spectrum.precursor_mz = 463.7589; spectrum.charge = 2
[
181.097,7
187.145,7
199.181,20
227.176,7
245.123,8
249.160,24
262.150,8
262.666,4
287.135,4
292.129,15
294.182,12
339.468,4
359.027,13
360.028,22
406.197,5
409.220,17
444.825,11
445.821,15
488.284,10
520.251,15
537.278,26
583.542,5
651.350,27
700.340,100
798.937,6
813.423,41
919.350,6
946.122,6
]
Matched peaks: 199.181 -> a2+ | 227.176 -> b2+ | 245.123 -> y2-NH3+ | 262.150 -> y2+ | 292.129 -> int. YQ | 409.220 -> y3+ | 520.251 -> y4-NH3+ | 537.278 -> y4+ | 700.340 -> y5+ | 813.423 -> y6+
Peptide: ILYQFSR, high
Modifications: none
Formula: C44H67N11O11
Mass error: +1.2 ppm
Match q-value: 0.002

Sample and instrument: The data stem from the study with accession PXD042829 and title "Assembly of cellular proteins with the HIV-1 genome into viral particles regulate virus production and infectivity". Derived from Homo sapiens. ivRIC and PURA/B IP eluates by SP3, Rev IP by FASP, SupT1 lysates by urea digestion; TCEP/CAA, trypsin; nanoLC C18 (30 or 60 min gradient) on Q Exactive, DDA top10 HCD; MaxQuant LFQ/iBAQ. Sample details: strain: Jurkat Flp-In T-REx; material: GFP-trap immunoprecipitate from cell lysate. The peptides result from digestion with trypsin. Measurements were performed with Q Exactive as the instrument. Fragment m/z values are singly charged equivalents where a charge could be assigned, and as recorded otherwise.